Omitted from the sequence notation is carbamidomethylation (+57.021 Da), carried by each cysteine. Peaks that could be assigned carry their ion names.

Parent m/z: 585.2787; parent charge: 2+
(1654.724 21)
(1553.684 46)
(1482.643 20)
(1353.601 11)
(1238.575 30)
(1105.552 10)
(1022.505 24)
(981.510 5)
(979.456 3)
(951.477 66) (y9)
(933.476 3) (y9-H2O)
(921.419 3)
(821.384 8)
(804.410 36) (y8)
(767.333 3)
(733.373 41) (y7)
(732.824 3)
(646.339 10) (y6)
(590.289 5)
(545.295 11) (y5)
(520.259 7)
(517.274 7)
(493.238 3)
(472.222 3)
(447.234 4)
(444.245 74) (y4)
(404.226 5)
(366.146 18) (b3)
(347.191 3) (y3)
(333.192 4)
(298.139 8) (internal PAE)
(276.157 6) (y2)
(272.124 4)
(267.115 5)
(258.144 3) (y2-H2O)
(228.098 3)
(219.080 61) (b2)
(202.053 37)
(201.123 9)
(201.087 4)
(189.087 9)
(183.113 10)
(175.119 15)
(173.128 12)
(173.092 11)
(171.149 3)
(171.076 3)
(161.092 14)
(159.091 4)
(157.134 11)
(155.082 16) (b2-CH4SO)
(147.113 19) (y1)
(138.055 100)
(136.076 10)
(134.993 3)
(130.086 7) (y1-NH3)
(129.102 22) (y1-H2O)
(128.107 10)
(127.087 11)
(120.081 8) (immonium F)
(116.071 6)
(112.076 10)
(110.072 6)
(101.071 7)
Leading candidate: AM[Oxidation]FASTTPAEK [0.99]
Error: -0.5 ppm
Bonds covered: 9 of 10

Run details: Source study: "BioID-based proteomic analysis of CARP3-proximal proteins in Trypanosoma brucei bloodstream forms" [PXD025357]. Origin (species): Trypanosoma brucei. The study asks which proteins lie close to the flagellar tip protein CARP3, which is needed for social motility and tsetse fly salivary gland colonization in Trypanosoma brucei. Experimental condition: material: cells; time: bloodstream form. For digestion, trypsin was used. Measured on Q Exactive. Multiply charged fragments may be listed at their singly charged m/z, since the data were charge-deconvoluted.